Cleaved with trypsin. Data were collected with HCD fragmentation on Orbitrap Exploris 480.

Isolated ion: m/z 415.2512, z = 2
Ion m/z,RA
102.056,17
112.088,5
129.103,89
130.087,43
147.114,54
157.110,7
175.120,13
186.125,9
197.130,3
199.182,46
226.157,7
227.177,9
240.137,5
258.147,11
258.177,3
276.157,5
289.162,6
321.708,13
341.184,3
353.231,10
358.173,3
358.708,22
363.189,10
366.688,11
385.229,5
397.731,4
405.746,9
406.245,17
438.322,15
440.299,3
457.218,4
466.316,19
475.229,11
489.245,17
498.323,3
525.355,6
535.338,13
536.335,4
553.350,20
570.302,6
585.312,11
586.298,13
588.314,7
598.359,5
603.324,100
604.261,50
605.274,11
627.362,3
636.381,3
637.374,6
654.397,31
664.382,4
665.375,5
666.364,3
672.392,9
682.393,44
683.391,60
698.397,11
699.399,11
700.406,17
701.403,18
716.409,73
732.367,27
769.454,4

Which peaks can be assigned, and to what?
E immonium 102.056
R-NH3 immonium 112.088
y1-H2O+ 129.103
y1-NH3+ 130.087
y1+ 147.114
a2+ 199.182
b2+ 227.177
y2-H2O+ 258.147
y2+ 276.157
y7++ 358.708
p-H2O++ 406.245
b4+ 440.299
b6-H2O+ 536.335
y6-H2O+ 585.312
y6-NH3+ 586.298
y6+ 603.324
b7-H2O+ 665.375
b7-NH3+ 666.364
b7+ 683.391
y7-H2O+ 698.397
y7+ 716.409

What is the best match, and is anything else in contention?
LLGRGGEK 0.99
Apparently also in the isolation window: RPVISEK, 2+, precursor 414.75. Ions: b3+ 353.231, y3+ 363.189, b4+ 466.316, b5+ 553.350, y6+ 672.392, b6+ 682.393